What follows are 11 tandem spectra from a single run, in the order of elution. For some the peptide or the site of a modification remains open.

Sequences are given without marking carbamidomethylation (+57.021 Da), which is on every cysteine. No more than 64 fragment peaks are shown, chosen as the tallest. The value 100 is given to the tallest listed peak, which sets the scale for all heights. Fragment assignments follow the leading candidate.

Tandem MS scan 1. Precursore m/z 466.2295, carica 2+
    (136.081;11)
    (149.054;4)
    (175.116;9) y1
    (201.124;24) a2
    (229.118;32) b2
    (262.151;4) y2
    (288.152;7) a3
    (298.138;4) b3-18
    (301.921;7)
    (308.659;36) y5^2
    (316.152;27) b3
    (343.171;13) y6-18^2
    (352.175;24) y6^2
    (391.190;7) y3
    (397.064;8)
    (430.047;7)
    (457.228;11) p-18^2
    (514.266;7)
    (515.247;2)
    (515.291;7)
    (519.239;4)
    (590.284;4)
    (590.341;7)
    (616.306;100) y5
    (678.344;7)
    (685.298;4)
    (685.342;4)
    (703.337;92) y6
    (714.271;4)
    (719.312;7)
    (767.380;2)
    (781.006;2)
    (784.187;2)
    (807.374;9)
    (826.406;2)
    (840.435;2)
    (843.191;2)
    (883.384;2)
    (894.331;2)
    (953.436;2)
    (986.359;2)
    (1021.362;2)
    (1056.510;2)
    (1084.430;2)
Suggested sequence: DLSPQESR
Confidence: likely, 80%
Measured neutral mass: 930.444 Da

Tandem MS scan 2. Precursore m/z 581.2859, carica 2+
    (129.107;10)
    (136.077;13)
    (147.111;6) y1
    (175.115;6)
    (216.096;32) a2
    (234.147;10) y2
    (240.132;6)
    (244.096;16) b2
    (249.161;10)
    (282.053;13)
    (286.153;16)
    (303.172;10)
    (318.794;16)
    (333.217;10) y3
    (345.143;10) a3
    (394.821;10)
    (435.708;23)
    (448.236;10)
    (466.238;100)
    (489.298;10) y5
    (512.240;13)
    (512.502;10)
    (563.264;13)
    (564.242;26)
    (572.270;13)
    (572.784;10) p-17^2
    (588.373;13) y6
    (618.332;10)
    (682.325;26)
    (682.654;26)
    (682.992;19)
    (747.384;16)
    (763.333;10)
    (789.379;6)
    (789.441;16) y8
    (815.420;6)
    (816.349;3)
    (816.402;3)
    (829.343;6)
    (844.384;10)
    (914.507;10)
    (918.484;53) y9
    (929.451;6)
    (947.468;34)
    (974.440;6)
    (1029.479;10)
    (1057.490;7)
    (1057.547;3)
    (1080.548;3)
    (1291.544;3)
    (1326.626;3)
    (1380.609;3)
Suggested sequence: NEESNVGVVSK
Confidence: probable, 85%
Mass error: -8.7 ppm; Measured neutral mass: 1160.557 Da; Residues whose order the peaks leave open: N1-E2, S4-N5, G7-V8

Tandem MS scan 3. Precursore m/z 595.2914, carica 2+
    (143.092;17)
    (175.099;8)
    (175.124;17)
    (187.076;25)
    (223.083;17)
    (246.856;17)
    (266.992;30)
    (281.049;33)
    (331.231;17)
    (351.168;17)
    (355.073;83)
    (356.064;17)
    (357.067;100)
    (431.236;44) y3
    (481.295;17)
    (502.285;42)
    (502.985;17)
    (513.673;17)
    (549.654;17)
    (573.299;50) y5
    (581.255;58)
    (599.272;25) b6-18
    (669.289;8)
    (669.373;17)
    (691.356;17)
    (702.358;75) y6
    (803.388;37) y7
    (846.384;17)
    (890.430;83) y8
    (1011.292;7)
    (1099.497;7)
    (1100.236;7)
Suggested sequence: EGLSTEAAQQR
Confidence: probable, 90%
Mass error: -4.4 ppm; Measured neutral mass: 1188.568 Da; Residues whose order the peaks leave open: E1-L3, Q9-R11

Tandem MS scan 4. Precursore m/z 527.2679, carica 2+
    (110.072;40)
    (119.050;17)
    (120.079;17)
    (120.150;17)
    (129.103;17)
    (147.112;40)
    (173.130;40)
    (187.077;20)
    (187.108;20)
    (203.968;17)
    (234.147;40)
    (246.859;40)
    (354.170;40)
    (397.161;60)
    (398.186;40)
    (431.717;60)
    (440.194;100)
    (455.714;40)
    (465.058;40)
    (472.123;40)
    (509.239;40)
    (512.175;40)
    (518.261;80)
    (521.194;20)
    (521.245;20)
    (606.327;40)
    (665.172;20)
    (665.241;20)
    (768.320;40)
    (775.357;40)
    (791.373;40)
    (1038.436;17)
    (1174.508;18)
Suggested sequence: no peptide assigned
Measured neutral mass: 1052.521 Da

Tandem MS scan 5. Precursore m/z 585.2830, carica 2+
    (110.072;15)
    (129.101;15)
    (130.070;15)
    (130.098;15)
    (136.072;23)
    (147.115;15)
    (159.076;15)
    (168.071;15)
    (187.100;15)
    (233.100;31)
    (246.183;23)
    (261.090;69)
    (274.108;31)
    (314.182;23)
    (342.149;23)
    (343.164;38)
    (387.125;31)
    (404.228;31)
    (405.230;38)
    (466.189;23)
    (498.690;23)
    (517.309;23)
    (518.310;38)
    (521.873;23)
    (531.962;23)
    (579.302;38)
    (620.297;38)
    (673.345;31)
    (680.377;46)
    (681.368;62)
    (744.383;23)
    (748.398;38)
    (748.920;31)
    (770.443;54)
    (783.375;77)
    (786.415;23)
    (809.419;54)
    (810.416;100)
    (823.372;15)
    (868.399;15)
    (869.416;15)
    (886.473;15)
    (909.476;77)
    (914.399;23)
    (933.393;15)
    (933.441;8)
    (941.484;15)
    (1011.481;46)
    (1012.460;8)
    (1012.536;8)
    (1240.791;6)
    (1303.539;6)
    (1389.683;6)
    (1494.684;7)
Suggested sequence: unassigned
Measured neutral mass: 1168.551 Da

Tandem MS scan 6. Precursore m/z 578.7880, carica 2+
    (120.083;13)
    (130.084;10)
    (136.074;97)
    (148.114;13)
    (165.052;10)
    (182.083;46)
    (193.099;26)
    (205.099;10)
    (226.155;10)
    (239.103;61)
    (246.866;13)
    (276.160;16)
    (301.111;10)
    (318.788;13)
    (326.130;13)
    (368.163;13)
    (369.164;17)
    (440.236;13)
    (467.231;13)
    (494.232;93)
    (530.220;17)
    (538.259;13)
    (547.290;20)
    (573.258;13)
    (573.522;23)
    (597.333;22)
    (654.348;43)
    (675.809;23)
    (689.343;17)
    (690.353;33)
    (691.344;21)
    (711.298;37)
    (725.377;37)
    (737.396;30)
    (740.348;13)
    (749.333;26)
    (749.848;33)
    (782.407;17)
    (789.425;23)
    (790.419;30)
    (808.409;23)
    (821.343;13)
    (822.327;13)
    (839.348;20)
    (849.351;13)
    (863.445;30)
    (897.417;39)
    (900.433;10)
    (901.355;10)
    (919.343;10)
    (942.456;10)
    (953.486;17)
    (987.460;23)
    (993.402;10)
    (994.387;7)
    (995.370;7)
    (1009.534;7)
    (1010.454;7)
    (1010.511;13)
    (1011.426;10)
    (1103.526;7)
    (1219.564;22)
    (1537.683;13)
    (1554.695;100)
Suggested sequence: no reliable match
Measured neutral mass: 1155.561 Da

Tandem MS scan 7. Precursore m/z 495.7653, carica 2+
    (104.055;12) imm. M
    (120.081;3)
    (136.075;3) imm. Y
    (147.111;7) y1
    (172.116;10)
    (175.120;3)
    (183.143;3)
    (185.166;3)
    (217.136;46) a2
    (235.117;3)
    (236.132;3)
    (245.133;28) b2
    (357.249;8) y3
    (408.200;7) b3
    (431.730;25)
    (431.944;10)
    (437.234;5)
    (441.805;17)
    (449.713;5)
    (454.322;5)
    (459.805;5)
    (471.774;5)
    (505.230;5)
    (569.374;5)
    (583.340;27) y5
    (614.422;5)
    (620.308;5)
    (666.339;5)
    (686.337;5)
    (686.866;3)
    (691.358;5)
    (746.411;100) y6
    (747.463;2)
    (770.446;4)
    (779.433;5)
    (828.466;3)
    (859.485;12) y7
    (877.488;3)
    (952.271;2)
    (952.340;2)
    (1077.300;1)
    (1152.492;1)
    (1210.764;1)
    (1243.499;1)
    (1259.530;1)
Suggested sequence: MIYPEPLK
Confidence: possible, 40%
Measured neutral mass: 989.516 Da

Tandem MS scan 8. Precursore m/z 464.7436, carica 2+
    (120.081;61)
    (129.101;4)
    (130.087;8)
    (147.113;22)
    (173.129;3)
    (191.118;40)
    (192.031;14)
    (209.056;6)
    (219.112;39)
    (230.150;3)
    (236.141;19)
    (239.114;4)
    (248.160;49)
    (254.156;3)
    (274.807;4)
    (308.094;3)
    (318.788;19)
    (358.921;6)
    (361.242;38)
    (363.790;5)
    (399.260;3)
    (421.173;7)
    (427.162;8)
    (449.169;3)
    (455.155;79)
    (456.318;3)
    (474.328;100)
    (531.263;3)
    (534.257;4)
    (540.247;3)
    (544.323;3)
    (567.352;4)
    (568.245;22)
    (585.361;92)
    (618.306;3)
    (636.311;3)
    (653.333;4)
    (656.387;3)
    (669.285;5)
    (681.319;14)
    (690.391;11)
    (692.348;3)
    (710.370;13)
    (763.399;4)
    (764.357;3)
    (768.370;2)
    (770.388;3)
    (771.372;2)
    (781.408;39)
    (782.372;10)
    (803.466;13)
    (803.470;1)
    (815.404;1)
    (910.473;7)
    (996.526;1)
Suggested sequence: unidentified
Measured neutral mass: 927.473 Da

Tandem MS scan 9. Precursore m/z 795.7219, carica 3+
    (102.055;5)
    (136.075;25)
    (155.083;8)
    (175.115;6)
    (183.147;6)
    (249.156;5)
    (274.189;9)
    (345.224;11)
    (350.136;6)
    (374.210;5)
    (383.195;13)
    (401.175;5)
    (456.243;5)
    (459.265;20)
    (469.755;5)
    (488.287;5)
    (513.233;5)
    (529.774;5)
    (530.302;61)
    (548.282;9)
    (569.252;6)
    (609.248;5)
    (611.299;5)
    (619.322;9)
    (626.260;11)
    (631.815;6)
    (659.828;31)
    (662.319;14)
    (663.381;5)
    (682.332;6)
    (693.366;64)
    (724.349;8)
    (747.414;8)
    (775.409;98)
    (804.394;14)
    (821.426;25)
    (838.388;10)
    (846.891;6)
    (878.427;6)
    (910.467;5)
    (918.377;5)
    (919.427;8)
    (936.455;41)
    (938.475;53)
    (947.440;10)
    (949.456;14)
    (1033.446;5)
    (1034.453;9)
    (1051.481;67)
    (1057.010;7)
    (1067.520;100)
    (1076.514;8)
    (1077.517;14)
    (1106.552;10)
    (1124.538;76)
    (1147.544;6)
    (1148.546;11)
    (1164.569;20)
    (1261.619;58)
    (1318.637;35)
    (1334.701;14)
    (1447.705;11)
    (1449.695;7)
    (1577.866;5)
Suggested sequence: none found
Measured neutral mass: 2384.144 Da

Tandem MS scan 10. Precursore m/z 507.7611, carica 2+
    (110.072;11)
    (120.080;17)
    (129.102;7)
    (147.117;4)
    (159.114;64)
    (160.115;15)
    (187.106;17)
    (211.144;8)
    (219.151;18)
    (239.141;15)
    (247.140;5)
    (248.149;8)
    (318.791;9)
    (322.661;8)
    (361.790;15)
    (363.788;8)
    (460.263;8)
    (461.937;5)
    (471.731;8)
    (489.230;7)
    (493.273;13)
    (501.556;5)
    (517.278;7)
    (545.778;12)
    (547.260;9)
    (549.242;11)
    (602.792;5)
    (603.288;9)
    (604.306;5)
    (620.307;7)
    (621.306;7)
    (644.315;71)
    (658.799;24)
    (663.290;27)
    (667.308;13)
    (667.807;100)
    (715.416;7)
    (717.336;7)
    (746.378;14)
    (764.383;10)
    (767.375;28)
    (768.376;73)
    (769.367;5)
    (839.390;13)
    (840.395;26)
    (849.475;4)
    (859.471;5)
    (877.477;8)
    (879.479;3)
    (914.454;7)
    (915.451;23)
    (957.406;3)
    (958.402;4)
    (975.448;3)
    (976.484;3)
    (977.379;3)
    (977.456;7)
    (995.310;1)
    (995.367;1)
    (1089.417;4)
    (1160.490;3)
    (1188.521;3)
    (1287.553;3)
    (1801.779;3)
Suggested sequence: no confident match
Measured neutral mass: 1013.508 Da

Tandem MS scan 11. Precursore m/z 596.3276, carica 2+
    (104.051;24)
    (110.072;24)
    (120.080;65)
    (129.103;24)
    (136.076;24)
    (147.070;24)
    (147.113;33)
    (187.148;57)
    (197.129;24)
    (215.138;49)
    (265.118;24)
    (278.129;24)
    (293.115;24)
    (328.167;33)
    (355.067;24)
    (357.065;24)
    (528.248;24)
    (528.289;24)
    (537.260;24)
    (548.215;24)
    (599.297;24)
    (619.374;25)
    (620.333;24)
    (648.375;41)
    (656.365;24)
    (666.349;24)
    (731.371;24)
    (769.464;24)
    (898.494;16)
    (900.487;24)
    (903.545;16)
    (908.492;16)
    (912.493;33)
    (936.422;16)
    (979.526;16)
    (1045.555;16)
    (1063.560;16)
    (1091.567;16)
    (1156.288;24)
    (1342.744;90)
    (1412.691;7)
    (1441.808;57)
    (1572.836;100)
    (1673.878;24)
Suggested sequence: no peptide assigned
Measured neutral mass: 1190.641 Da

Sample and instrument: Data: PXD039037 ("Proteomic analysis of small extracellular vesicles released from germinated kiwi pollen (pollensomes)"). The sample material stems from Actinidia chinensis. Experimental condition: material: extracellular vesicles from pollen; treatment: germinated pollen; medium: germination medium (10% sucrose, boric acid, calcium nitrate). Proteins were proteolysed with trypsin. The data come from TripleTOF 6600.